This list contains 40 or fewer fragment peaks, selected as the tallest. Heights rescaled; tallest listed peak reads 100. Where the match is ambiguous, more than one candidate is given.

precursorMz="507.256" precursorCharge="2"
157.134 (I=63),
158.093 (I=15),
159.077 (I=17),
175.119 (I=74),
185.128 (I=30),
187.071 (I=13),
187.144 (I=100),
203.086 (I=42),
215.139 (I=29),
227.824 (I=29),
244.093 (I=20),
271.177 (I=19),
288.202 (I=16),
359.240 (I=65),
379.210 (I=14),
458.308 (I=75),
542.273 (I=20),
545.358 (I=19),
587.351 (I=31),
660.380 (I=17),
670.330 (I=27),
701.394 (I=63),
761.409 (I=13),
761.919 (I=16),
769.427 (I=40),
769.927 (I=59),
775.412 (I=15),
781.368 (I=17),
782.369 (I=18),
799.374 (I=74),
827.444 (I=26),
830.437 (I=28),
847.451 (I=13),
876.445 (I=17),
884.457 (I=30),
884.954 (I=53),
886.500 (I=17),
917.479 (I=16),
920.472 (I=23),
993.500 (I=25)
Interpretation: TLEQYFGR, probability 0.99
Modifications: none
Share of listed intensity explained: 30%
Bond coverage: 6 of 7
Neutral mass: 1012.497 Da
Assigned peaks: 158.093 is y1-NH3; 175.119 is y1; 187.144 is a2; 215.139 is b2; 379.210 is y3; 542.273 is y4; 670.330 is y5; 781.368 is y6-H2O; 782.369 is b6; 799.374 is y6

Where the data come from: Protease used: trypsin. Note that the instrument was Orbitrap Exploris 240.